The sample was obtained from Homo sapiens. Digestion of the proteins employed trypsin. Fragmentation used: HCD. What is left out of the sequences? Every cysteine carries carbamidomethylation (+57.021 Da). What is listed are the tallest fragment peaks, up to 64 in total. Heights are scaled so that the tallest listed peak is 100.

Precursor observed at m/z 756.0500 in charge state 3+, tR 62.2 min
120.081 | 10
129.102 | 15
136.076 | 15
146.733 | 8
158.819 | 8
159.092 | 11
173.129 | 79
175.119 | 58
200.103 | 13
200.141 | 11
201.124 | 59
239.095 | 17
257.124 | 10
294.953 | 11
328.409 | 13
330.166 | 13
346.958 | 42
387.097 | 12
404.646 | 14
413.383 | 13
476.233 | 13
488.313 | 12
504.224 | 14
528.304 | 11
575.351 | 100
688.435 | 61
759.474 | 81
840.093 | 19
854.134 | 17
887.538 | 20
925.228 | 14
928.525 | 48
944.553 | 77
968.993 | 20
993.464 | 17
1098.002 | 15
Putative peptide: SLEPGWYSAMAQGQAISTLVR isolated at M+1 (fairly high)
Formula: C100H157N27O31S
Bond coverage: 8 of 20
Organism: Homo sapiens
Precursor neutral mass: 2265.128 Da (M+1 peak)
Stretches of unproven order: S1-L2, P4-Q12, S17-V20
Fragment ions: y1+ +R (175.119), y5+ (575.351), y6+ +I (688.435), y7+ +A (759.474), y8+ +Q (887.538), y9+ +G (944.553), b2+ +SL (201.124), b3+ +E (330.166), a2+ (173.129), internal AQ (200.103), internal AQG (257.124), internal PGWY (504.224), imm(Y) (136.076), imm(W) (159.092)